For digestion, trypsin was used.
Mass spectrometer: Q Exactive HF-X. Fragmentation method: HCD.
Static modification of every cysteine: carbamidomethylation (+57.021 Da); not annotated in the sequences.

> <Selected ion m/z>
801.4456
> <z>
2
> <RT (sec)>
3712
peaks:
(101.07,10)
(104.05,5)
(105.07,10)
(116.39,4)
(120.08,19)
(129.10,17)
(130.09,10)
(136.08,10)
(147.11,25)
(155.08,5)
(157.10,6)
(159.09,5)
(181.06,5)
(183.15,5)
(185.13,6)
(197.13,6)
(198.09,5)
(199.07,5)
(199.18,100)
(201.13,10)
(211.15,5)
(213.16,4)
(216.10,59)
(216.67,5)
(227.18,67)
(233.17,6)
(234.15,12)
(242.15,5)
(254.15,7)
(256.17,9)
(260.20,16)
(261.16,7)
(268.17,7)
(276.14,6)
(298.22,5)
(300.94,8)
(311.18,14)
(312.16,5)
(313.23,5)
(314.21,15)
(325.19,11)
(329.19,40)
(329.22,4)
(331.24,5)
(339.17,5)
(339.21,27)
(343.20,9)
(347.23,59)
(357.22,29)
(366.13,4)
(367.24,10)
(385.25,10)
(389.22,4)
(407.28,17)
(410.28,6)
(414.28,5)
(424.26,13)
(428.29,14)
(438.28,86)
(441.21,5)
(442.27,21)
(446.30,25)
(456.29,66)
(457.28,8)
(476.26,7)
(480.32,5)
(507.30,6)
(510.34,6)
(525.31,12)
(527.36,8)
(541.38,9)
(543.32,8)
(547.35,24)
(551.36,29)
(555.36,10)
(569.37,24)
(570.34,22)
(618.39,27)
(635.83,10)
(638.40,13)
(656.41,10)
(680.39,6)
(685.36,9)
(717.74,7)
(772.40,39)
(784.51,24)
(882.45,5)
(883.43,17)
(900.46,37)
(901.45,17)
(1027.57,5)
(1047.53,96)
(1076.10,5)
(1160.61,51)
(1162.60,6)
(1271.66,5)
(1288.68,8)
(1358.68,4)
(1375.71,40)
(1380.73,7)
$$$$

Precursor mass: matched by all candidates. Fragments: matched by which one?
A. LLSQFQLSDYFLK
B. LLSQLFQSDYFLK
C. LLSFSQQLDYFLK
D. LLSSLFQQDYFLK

Which one? B, LLSQLFQSDYFLK.

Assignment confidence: almost certain
Matched peaks:
- a2, 199.18
- y8, 1047.53
- b2, 227.18
- y9, 1160.61
- y11, 1375.71
- int LSQ, 329.19
- y6, 772.40
- y7, 900.46
- y1, 147.11
- y4, 570.34
- b4, 442.27
- Imm-F, 120.08
- y1-H2O, 129.10
- y7-NH3, 883.43
- y2, 260.20
- b3, 314.21
- int LSQ-H2O, 311.18
- b4-H2O, 424.26
- y1-NH3, 130.09
- Imm-Q, 101.07
- b5, 555.36
- Imm-Y, 136.08
- y10-H2O^2, 635.83
- y5, 685.36
- a5, 527.36
- y10, 1288.68
- int SQLF, 476.26
- y7-H2O, 882.45
- a4, 414.28
- y11-NH3, 1358.68
- int QLF, 389.22
- int SDY, 366.13